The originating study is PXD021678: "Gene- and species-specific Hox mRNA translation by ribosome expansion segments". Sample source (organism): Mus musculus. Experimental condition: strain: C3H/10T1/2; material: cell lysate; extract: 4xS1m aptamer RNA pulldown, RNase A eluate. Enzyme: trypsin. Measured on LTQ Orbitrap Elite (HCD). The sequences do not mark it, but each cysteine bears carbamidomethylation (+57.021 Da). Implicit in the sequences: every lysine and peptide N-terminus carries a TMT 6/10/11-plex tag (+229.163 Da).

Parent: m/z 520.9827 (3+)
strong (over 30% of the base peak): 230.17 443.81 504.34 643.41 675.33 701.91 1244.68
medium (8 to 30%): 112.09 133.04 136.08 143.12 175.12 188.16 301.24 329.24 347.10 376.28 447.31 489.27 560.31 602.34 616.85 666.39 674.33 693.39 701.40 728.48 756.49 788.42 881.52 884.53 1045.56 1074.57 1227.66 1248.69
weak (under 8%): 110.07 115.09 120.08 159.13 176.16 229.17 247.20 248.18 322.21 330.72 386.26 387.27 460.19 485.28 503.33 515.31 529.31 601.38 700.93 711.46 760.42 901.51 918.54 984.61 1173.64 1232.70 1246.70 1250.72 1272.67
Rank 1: VCADLIRGAK (prob. 99%)
Mods: only the fixed ones
Chemical formula: C62[13C]8H123N17[15N]2O18S
Mass error: +2.5 ppm
Intensity explained: 54%
Annotation: 376.28 -> y1 | 447.31 -> y2 | 504.34 -> y3 | 330.72 -> y4++ | 387.27 -> y5++ | 443.81 -> y6++ | 1232.70 -> y9 | 616.85 -> y9++ | 329.24 -> b1 | 489.27 -> b2 | 560.31 -> b3 | 675.33 -> b4 | 788.42 -> b5 | 901.51 -> b6 | 529.31 -> b7++ | 643.41 -> y4-NH3 | 322.21 -> y4-NH3++ | 756.49 -> y5-NH3 | 984.61 -> y7-NH3 | 301.24 -> a1 | 760.42 -> a5 | 515.31 -> p-NH3+++ | 347.10 -> internal-CAD | 460.19 -> internal-CADL | 112.09 -> immonium R-NH3 | 133.04 -> immonium C(cam) | 230.17 -> tag ion